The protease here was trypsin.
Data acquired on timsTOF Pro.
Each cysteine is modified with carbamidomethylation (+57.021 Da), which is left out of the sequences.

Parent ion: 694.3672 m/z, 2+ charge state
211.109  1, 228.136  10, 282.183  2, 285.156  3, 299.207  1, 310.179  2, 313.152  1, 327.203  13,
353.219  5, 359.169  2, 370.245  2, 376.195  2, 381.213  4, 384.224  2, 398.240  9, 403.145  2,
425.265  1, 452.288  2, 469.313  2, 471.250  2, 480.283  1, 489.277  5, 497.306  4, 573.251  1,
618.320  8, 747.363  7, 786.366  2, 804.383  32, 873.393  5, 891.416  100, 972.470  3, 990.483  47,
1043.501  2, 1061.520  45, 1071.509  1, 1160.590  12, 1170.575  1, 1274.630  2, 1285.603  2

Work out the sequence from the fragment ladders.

The neutral mass calculated from the precursor m/z 694.3672 and charge 2+ is 1386.720 Da.

The y series goes from the C-terminus, and its starting value is water plus a proton (19.018):
y ion 376.195: +357.177 = residues left unassigned
y ion 489.277: +113.082 = L/I
y ion 618.320: +129.043 = E
y ion 747.363: +129.043 = E
y ion 804.383: +57.020 = G
y ion 891.416: +87.033 = S
y ion 990.483: +99.067 = V
y ion 1061.520: +71.037 = A
y ion 1160.590: +99.070 = V
y ion 1274.630: +114.040 = N
Difference between MH+ and the last y ion: 113.10 = L/I

From the N-terminus, the b series, with one proton (1.007) as its origin:
b2 228.136: +227.129 = perhaps A + R, or L/I + N, or Q + V (order unknown)
b3 327.203: +99.067 = V
b4 398.240: +71.037 = A
b5 497.306: +99.066 = V

That gives LNVAVSGEEL[gap 357.177]; these steps do not settle the rest. L = Leu or Ile.

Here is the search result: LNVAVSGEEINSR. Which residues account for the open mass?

The gap of 357.177 is NSR, calculated 357.176.
Total: 1386.710 Da calculated, 1386.720 Da from the precursor.

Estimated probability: 99%
Matched peaks: 211.109 is b2-NH3, 228.136 is b2, 285.156 is int NVA, 299.207 is a3, 310.179 is b3-NH3, 327.203 is b3, 359.169 is y3-NH3, 370.245 is a4, 376.195 is y3, 381.213 is b4-NH3, 384.224 is int NVAV, 398.240 is b4, 403.145 is int SGEE, 469.313 is a5, 480.283 is b5-NH3, 489.277 is y4, 497.306 is b5, 618.320 is y5, 747.363 is y6, 786.366 is y7-H2O, 804.383 is y7, 891.416 is y8, 972.470 is y9-H2O, 990.483 is y9, 1043.501 is y10-H2O, 1061.520 is y10, 1160.590 is y11, 1274.630 is y12